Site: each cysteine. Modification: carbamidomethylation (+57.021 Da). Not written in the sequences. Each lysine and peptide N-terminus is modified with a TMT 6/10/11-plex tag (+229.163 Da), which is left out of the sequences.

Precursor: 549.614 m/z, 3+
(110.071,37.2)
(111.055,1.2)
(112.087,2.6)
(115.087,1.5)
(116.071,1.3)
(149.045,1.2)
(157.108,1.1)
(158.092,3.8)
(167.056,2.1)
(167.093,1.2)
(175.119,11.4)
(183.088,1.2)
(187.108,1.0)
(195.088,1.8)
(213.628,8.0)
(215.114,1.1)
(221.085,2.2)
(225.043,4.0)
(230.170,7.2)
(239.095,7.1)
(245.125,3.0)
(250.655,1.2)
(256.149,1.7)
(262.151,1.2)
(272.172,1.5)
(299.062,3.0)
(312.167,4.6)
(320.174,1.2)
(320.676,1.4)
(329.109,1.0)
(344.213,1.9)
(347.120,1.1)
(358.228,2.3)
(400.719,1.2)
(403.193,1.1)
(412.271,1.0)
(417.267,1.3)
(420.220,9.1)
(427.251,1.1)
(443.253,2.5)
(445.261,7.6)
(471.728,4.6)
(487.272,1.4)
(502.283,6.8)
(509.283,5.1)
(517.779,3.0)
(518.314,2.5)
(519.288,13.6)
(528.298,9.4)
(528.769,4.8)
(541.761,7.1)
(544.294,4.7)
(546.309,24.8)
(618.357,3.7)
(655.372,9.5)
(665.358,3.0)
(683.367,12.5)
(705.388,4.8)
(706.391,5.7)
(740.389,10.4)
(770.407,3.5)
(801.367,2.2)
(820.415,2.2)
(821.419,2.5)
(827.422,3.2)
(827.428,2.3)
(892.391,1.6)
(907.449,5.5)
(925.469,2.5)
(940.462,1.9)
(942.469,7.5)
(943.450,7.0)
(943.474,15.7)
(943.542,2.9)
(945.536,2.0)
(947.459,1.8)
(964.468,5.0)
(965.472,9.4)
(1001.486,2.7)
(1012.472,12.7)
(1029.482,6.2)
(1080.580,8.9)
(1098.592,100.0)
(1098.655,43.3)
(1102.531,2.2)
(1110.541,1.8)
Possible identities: {"NTTHGSDSVVSASR": "confident"}
PTMs: only the fixed ones; Chemical formula: C63[13C]4H112N21[15N]O26; Bond coverage: 12 of 13; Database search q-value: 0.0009; Neutral mass: 1645.820 Da; Order not shown by the fragments: S11-A12
Fragment matches: 175.119 (y(1) +R), 262.151 (y(2) +S), 420.220 (y(4) +SA), 519.288 (y(5) +V), 618.357 (y(6) +V), 705.388 (y(7) +S), 820.415 (y(8) +D), 907.449 (y(9) +S), 964.468 (y(10) +G), 344.213 (b(1) +N), 445.261 (b(2) +T), 546.309 (b(3) +T), 683.367 (b(4) +H), 740.389 (b(5) +G), 827.422 (b(6) +S), 471.728 (b(7)²⁺ +D), 1029.482 (b(8) +S), 157.108 (y(1)-H2O), 158.092 (y(1)-NH3), 245.125 (y(2)-NH3), 403.193 (y(4)-NH3), 427.251 (b(2)-H2O), 528.298 (b(3)-H2O), 665.358 (b(4)-H2O), 1110.541 (b(9)-H2O), 417.267 (a(2)), 518.314 (a(3)), 655.372 (a(4)), 1001.486 (a(8)), 347.120 (int GSDS), 110.071 (imm H), 112.087 (imm R-NH3), 230.170 (tag ion)

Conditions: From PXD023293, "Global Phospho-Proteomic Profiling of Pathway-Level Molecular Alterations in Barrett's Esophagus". Material from Homo sapiens was analysed. Conditions of this sample: material: esophageal biopsy; multiplexed: Barrett's esophagus, paired adjacent normal and non-Barrett's control biopsies. The digestion used trypsin. Measured on Q Exactive HF-X. Multiply charged fragments may be listed at their singly charged m/z, since the data were charge-deconvoluted.